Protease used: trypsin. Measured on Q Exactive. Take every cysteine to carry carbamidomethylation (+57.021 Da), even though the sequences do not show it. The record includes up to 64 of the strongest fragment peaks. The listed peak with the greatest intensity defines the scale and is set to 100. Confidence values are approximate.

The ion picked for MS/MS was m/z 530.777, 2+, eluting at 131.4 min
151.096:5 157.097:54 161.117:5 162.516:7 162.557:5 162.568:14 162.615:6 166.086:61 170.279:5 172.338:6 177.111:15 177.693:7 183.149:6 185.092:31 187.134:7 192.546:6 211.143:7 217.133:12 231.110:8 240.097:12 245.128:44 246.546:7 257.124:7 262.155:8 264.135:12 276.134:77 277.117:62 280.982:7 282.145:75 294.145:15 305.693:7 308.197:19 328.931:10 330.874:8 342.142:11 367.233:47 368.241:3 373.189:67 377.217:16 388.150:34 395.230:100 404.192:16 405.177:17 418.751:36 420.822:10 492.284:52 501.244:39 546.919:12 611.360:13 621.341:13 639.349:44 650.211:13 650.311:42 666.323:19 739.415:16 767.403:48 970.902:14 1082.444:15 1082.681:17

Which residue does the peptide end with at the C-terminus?
F (phenylalanine).

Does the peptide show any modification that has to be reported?
Modifications to report: none.

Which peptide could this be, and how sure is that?
SPPLPFQQF
P(correct): 0.99

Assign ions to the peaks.
mz,ion
166.086,y1
294.145,y2
666.323,y5
185.092,b2
282.145,b3
395.230,b4
492.284,b5
639.349,b6
767.403,b7
276.134,y2-H2O
277.117,y2-NH3
404.192,y3-H2O
405.177,y3-NH3
264.135,b3-H2O
377.217,b4-H2O
621.341,b6-H2O
157.097,a2
367.233,a4
611.360,a6
739.415,a7
183.149,int. PL-CO
211.143,int. PL
217.133,int. PF-CO
245.128,int. PF
257.124,int. QQ
308.197,int. PPL
373.189,int. PFQ
501.244,int. PFQQ